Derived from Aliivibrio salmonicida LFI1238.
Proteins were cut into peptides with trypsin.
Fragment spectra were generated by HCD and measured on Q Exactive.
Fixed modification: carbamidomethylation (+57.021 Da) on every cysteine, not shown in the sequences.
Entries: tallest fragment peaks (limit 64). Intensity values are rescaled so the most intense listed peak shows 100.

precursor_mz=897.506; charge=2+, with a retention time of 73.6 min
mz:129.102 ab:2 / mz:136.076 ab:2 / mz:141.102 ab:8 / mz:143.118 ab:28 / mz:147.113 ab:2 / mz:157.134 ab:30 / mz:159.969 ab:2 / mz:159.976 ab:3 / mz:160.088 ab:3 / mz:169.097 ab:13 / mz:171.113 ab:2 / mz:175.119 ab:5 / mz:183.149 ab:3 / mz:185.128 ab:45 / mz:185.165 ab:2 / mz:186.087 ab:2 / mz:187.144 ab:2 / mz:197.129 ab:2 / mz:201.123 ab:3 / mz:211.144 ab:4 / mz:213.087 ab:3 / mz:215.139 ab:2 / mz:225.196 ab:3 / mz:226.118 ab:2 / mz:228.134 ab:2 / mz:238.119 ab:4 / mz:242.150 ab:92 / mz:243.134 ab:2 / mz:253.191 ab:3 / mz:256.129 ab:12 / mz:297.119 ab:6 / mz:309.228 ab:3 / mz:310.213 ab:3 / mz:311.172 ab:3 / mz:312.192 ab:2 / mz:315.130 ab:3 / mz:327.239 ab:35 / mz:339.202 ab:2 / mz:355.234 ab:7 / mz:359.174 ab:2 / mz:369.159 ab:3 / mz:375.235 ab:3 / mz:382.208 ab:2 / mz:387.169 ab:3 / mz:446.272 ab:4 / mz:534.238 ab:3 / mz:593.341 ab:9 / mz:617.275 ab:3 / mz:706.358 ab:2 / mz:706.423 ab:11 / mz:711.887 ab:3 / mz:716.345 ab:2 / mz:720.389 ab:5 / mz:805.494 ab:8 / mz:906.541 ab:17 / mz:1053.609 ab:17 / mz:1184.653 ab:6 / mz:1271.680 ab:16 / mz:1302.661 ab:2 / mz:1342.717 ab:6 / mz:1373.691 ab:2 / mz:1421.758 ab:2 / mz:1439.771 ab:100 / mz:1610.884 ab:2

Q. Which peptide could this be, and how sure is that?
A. AIGIPASMFTVIFALSR
Chance of being right: 0.99

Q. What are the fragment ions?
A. 141.102: internal PA-28, 143.118: internal IG-28, 157.134: a2, 169.097: internal PA, 171.113: internal IG, 175.119: y1, 183.149: internal IP-28, 185.128: b2, 201.123: internal TV, 211.144: internal IP, 238.119: internal PAS-18, 242.150: b3, 256.129: internal PAS, 327.239: a4, 339.202: internal GIPA, 355.234: b4, 375.235: y3, 387.169: internal PASM, 446.272: y4, 534.238: internal PASMF, 593.341: y5, 706.423: y6, 720.389: y13^2, 805.494: y7, 906.541: y8, 1053.609: y9, 1184.653: y10, 1271.680: y11, 1342.717: y12, 1421.758: y13-18, 1439.771: y13

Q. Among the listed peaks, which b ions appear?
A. b2, b3 and b4.

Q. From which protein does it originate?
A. Citrate synthase (gltA, B6EHU9), residues 372 to 388.